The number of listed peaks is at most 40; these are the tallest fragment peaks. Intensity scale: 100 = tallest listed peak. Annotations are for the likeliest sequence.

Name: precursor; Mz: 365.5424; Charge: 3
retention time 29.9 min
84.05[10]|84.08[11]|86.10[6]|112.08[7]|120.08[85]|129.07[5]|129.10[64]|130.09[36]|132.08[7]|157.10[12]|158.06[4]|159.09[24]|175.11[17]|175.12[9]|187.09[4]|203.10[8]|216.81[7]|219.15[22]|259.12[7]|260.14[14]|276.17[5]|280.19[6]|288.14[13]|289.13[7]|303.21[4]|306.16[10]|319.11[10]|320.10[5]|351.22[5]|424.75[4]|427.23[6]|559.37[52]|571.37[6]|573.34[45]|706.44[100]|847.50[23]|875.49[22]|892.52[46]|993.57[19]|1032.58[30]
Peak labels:
y1+ +R	175.12
y2+ +K	303.21
y5+ +GAK	559.37
y5++	280.19
y6+ +F	706.44
y7+ +W	892.52
y8+ +T	993.57
b2+ +TT	203.10
y7-NH3+	875.49
a2+	175.11
internal-GA	129.07
internal-TW-CO	260.14
internal-TW	288.14
immonium K-NH3	84.08
immonium F	120.08
immonium W	159.09
Matches:
  TTWFGAKKR - 99%
PTMs: none | Calculated monoisotopic mass: 1093.6033 Da | Error: +1.9 ppm | Share of listed intensity explained: 56% | Cleavages seen: 6 of 8 | Protein: Small subunit processome component 20 homolog (UTP20, O75691) | Location: 2370-2378 | Taxon: Homo sapiens

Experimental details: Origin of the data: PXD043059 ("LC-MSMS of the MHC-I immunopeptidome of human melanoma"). The sample is from Homo sapiens. Conditions of this sample: extract: MHC class I immunoprecipitated peptides. Protease treatment was omitted before the peptides were measured. Tandem mass spectra were obtained on orbitrap.